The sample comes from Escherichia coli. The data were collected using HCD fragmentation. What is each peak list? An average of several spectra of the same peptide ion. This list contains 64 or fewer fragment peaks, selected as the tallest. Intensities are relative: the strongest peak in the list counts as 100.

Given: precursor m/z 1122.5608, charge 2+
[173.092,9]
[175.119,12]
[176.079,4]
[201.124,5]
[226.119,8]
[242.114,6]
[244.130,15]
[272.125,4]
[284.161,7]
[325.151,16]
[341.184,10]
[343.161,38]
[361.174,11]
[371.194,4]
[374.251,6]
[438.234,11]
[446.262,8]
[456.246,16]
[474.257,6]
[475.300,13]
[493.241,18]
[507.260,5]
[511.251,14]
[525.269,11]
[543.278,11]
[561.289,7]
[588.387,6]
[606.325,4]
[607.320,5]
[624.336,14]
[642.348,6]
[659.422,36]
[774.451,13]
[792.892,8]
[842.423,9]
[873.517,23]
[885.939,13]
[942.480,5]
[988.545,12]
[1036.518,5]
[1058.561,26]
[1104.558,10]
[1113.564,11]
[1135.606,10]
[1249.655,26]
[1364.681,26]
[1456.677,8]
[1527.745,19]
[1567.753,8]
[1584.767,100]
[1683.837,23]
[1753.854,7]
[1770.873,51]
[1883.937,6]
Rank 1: ATSTISVGYDNFDVDALTARK
Probability correct: 99%
Chemical formula: C97H154N26O35 | Calculated mass: 2243.1070 Da | Share of listed intensity explained: 74% | Backbone bonds with an ion: 16 of 20 | Organism: Escherichia coli
Annotation:
- y(3) +ARK, 374.251
- y(4) +T, 475.300
- y(5) +L, 588.387
- y(6) +A, 659.422
- y(7) +D, 774.451
- y(8) +V, 873.517
- y(9) +D, 988.545
- y(10) +F, 1135.606
- y(11) +N, 1249.655
- y(12) +D, 1364.681
- y(13) +Y, 1527.745
- y(14) +G, 1584.767
- y(14)^2, 792.892
- y(15) +V, 1683.837
- y(15)^2, 842.423
- y(16) +S, 1770.873
- y(16)^2, 885.939
- y(17)^2 +I, 942.480
- y(19)^2 +ST, 1036.518
- b(2) +AT, 173.092
- b(4) +ST, 361.174
- b(5) +I, 474.257
- b(6) +S, 561.289
- y(16)-NH3, 1753.854
- b(3)-H2O, 242.114
- b(4)-H2O, 343.161
- b(5)-H2O, 456.246
- b(6)-H2O, 543.278
- b(7)-H2O, 642.348
- a(5), 446.262
- parent-H2O^2, 1113.564
- internal IS, 201.124
- internal SVG-H2O, 226.119
- internal SVG, 244.130